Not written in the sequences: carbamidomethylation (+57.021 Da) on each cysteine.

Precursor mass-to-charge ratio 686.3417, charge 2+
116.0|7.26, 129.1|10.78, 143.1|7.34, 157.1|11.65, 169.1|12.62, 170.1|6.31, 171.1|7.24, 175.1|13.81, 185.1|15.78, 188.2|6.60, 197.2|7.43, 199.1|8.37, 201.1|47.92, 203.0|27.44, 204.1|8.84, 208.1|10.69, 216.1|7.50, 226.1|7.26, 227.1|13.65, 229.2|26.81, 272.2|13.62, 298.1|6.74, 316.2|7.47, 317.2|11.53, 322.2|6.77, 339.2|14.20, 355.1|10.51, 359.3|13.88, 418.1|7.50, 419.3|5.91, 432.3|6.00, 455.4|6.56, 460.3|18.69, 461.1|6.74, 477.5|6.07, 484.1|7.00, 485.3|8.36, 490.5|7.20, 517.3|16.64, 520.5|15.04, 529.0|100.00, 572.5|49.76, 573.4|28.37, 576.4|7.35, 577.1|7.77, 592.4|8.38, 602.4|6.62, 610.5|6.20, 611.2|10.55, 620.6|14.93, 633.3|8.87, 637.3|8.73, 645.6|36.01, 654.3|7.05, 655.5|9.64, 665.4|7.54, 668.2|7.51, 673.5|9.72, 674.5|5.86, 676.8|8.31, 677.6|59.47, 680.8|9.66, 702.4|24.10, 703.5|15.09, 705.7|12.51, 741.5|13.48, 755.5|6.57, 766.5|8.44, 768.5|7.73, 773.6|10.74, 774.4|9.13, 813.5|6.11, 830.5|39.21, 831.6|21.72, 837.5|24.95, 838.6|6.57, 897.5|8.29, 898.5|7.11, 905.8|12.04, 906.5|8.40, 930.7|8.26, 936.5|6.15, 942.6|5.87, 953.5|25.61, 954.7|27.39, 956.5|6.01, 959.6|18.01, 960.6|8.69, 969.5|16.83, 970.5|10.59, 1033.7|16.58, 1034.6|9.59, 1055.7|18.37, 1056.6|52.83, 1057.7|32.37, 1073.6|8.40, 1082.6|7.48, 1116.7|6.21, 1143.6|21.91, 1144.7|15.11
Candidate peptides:
1) DISPEQELTSPR, probability 99%
Molecular formula: C57H94N16O23
Calculated mass: 1370.6678 Da
Precursor error: +0.8 ppm
Source protein: Uncharacterized protein (TGME49_293540, A0A125YQW3)
Position in protein: 189-200
Organism: Toxoplasma gondii
Residues whose order the peaks leave open: D1-I2
Peaks accounted for:
529.0 → y_9(2+)
677.6 → precursor-H2O(2+)
1056.6 → y_9
572.5 → y_10(2+)
201.1 → a_2
830.5 → y_7
1057.7 → y_9 isotope
573.4 → y_5
229.2 → b_2
702.4 → y_6
1143.6 → y_10
831.6 → y_7 isotope
460.3 → y_4
959.6 → y_8
1144.7 → y_10 isotope
359.3 → y_3
175.1 → y_1
272.2 → y_2
960.6 → y_8 isotope
1082.6 → b_10-H2O
316.2 → b_3
298.1 → b_3-H2O
461.1 → y_4 isotope
813.5 → y_7-NH3

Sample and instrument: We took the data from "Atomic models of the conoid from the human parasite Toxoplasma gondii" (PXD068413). Sample: Toxoplasma gondii. Protease used: trypsin. Recorded on Orbitrap Eclipse. Expect fragment mass errors of up to 0.5 m/z.